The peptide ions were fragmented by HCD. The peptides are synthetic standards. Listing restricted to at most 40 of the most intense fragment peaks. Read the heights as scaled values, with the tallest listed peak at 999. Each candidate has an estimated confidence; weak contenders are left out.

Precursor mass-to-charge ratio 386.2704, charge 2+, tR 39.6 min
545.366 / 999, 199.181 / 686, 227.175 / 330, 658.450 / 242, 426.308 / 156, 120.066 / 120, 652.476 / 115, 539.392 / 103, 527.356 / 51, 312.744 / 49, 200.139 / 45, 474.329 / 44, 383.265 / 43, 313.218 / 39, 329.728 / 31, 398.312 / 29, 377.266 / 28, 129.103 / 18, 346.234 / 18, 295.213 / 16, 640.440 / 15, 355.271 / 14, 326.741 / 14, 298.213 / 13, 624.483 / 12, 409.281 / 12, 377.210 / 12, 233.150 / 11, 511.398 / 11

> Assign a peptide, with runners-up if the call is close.
* LLAKLLT (99%)

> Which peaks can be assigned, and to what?
120.07 y1, 199.18 a2, 200.14 int AK, 227.18 b2, 233.15 y2, 298.21 b3, 326.74 b6^2, 329.73 y6^2, 346.23 y3, 355.27 int KLL, 377.27 precursor-H2O^2, 398.31 a4, 409.28 b4-NH3, 426.31 b4, 474.33 y4, 511.40 a5, 527.36 y5-H2O, 539.39 b5, 545.37 y5, 624.48 a6, 640.44 y6-H2O, 652.48 b6, 658.45 y6